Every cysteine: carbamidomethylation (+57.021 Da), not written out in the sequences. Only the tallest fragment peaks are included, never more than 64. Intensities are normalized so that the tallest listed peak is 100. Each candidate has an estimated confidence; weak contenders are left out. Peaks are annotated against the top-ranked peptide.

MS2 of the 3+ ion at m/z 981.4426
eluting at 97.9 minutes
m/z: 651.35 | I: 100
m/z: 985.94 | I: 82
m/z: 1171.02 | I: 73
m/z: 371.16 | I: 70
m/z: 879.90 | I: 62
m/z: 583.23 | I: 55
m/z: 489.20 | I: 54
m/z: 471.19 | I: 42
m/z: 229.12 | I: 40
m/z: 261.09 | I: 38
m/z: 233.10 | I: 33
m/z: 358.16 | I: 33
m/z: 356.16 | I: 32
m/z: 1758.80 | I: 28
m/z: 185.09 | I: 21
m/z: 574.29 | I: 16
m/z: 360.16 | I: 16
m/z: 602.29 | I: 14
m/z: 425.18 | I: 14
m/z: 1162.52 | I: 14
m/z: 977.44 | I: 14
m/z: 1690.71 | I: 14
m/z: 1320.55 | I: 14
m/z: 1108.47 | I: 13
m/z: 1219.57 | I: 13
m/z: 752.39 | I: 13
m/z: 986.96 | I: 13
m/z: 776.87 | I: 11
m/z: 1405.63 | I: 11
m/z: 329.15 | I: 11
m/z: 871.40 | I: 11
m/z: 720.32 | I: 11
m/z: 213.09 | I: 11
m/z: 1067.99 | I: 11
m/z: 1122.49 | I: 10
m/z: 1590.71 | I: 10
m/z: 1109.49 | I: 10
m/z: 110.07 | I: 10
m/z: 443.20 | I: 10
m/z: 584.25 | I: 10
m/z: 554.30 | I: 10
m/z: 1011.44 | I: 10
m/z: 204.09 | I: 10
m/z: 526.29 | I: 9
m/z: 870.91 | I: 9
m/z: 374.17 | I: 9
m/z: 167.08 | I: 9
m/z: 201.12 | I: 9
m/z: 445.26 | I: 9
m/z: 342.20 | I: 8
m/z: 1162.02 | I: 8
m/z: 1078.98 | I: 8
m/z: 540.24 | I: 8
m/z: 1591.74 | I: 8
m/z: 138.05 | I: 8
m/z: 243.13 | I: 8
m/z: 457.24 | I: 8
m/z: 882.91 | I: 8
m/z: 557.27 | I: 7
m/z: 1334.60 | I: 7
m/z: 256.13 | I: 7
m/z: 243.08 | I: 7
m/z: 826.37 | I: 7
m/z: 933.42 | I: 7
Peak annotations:
m/z 457.24: y4
m/z 554.30: y5
m/z 651.35: y6
m/z 752.39: y7
m/z 1219.57: y11
m/z 1334.60: y12
m/z 1405.63: y13
m/z 1590.71: y15
m/z 1758.80: y17
m/z 879.90: y17^2+
m/z 985.94: y19^2+
m/z 1078.98: y21^2+
m/z 1122.49: y22^2+
m/z 1171.02: y23^2+
m/z 261.09: b2
m/z 374.17: b3
m/z 489.20: b4
m/z 602.29: b5
m/z 870.91: y17-H2O^2+
m/z 871.40: y17-NH3^2+
m/z 977.44: y19-NH3^2+
m/z 1162.02: y23-H2O^2+
m/z 1162.52: y23-NH3^2+
m/z 243.08: b2-H2O
m/z 356.16: b3-H2O
m/z 471.19: b4-H2O
m/z 233.10: a2
m/z 574.29: a5
m/z 167.08: int. PS-H2O
m/z 185.09: int. PS
m/z 201.12: int. LD-CO
m/z 213.09: int. DP
m/z 229.12: int. LD
m/z 256.13: int. PSA
m/z 342.20: int. LDL
m/z 360.16: int. MLD
m/z 371.16: int. PSAD
m/z 445.26: int. PPHL
m/z 540.24: int. PAGQAD
m/z 583.23: int. PSADPD
m/z 110.07: Imm-H
Peptide candidates:
* EMLDLPSADPDPAGQADSNHETPPHLTS | 0.99
PTMs: none
Formula: C123H188N34O48S
Precursor mass error: +0.8 ppm
Explained intensity: 80%
Bond coverage: 16 of 27
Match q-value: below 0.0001
Protein: Integrin alpha-D (Itgad, Q3V0T4)
Organism: Mus musculus

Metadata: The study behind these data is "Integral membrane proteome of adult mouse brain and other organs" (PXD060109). The sample material stems from Mus musculus. The proteins had been digested by trypsin.